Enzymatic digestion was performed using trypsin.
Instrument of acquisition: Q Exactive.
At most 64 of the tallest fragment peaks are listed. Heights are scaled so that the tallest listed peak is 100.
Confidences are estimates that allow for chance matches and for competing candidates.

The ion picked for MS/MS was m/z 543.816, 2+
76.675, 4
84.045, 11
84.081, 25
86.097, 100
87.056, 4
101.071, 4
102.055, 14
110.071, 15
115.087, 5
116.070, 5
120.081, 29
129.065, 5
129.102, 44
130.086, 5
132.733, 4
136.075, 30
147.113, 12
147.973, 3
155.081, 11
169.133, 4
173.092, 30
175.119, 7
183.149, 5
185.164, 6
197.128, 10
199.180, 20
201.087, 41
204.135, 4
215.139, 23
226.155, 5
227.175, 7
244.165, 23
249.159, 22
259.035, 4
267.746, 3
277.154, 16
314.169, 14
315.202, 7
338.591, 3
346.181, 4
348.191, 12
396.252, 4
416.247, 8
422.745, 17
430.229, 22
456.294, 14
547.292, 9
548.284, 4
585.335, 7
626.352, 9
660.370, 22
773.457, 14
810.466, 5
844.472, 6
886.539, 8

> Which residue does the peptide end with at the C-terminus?
Lysine [K].

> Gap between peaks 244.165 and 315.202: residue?
The distance between the peaks is 71.037, which fits the residue mass of alanine (A), 71.037.

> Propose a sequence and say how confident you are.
{"AELIIMTAPK": "99%"}

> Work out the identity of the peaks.
- immonium L/I, 86.097
- y1-18, 129.102
- b2, 201.087
- a2, 173.092
- immonium K-17, 84.081
- y2, 244.165
- y6, 660.370
- b3, 314.169
- y7, 773.457
- immonium E, 102.055
- y1, 147.113
- immonium E-18, 84.045
- y5, 547.292
- y8, 886.539
- y4, 416.247
- y3, 315.202
- y2-18, 226.155
- y1-17, 130.086
- internal IMT, 346.181
Apparently also in the isolation window: YLALPVPADK/2 at m/z 543.81, with b2 277.154, b3 348.191, y4 430.229, y6 626.352, y8 810.466